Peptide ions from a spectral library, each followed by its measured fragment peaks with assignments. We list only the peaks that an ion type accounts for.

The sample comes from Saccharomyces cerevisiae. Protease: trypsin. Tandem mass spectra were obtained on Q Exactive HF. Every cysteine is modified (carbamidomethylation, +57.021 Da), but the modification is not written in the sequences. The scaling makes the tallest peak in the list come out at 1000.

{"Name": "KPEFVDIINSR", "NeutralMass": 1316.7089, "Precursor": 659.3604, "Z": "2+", "peakList": {"101.107": [71, "a1"], "102.055": [122, "immonium E"], "120.081": [148, "immonium F"], "175.119": [239, "y1"], "187.108": [256, "int(VD-CO)"], "199.107": [559, "int(PE-CO)"], "202.082": [78, "int(NS)"], "209.128": [200, "b2-NH3"], "215.103": [220, "int(VD)"], "226.155": [259, "b2"], "227.102": [740, "int(PE)"], "262.150": [67, "y2"], "328.186": [84, "int(VDI)"], "337.186": [275, "b3-H2O"], "355.196": [61, "b3"], "359.167": [150, "y3-NH3"], "362.171": [113, "int(FVD)"], "374.171": [367, "int(PEF)"], "473.240": [63, "int(PEFV)"], "489.279": [226, "y4"], "585.335": [70, "y5-NH3"], "588.266": [168, "int(PEFVD)"], "602.361": [1000, "y5"], "717.388": [660, "y6"], "816.456": [440, "y7"], "963.525": [740, "y8"], "1074.556": [81, "y9-H2O"], "1092.567": [380, "y9"], "1189.619": [510, "y10"]}}
Confidence: 99%

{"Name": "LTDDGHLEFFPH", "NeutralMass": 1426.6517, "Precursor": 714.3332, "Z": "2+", "peakList": {"110.072": [812, "immonium H"], "120.081": [519, "immonium F"], "156.077": [1000, "y1"], "187.144": [136, "a2"], "215.139": [72, "b2"], "235.119": [873, "y2-H2O"], "253.129": [736, "y2"], "308.171": [76, "int(GHL)"], "310.114": [101, "int(DGH)"], "425.141": [138, "int(DDGH)"], "611.277": [212, "a6"], "621.262": [92, "b6-H2O"], "639.272": [247, "b6"], "724.360": [68, "a7"], "752.358": [121, "b7"], "853.401": [67, "a8"], "881.398": [152, "b8"], "1028.467": [70, "b9"]}}
Confidence: 99%

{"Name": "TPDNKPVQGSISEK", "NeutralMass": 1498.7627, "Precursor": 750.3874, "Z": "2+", "peakList": {"129.102": [787, "y1-H2O"], "147.113": [340, "y1"], "169.133": [140, "int(PV-CO)"], "171.113": [277, "a2"], "185.092": [39, "int(PD-CO)"], "197.128": [143, "int(PV)"], "201.124": [116, "int(SI)"], "213.087": [293, "int(PD)"], "243.145": [174, "int(NK)"], "255.109": [43, "int(QGS-H2O)"], "258.145": [272, "y2-H2O"], "273.119": [38, "int(QGS)"], "276.155": [123, "y2"], "296.124": [243, "b3-H2O"], "314.134": [244, "b3"], "325.187": [266, "int(PVQ)"], "327.130": [271, "int(PDN)"], "358.172": [35, "int(DNK)"], "363.187": [406, "y3"], "382.207": [54, "int(PVQG)"], "386.203": [148, "int(QGSI)"], "411.151": [49, "b4-NH3"], "428.177": [150, "b4"], "455.225": [160, "int(PDNK)"], "469.240": [163, "b9(2+)"], "476.270": [107, "y4"], "538.261": [42, "b5-H2O"], "539.247": [114, "b5-NH3"], "556.273": [168, "b5"], "563.304": [95, "y5"], "620.325": [367, "y6"], "651.349": [44, "int(PDNKPV)"], "730.376": [37, "y7-H2O"], "731.360": [147, "y7-NH3"], "748.383": [160, "y7"], "847.451": [116, "y8"], "926.491": [104, "y9-H2O"], "944.504": [1000, "y9"], "1186.640": [39, "y11"]}}
Confidence: 99%

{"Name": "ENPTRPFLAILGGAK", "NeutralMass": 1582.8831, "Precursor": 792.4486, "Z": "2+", "peakList": {"120.081": [583, "immonium F"], "129.102": [892, "y1-H2O"], "147.113": [773, "y1"], "171.112": [260, "int(LG)"], "218.149": [308, "y2"], "226.082": [174, "b2-H2O"], "228.134": [199, "int(LGG)"], "244.093": [217, "b2"], "275.171": [363, "y3"], "299.171": [123, "int(LGGA)"], "332.192": [860, "y4"], "358.212": [112, "int(PFL)"], "429.249": [139, "int(PFLA)"], "445.277": [467, "y5"], "469.249": [48, "b8-H2O(2+)"], "513.773": [190, "b9(2+)"], "542.333": [81, "int(PFLAI)"], "558.361": [84, "y6"], "598.293": [167, "b5"], "670.904": [113, "y13(2+)"], "783.448": [267, "precursor-H2O(2+)"], "824.401": [89, "b7-H2O"], "842.414": [48, "b7"], "927.501": [169, "a8"], "955.498": [149, "b8"], "986.598": [230, "y10"], "998.539": [343, "a9"], "1008.524": [155, "b9-H2O"], "1026.535": [1000, "b9"], "1111.624": [761, "a10"], "1139.619": [459, "b10"], "1224.710": [405, "a11"], "1252.701": [120, "b11"], "1281.733": [117, "a12"], "1309.731": [132, "b12"], "1338.750": [150, "a13"], "1366.737": [183, "b13"], "1409.786": [354, "a14"], "1437.786": [85, "b14"]}}
Confidence: 99%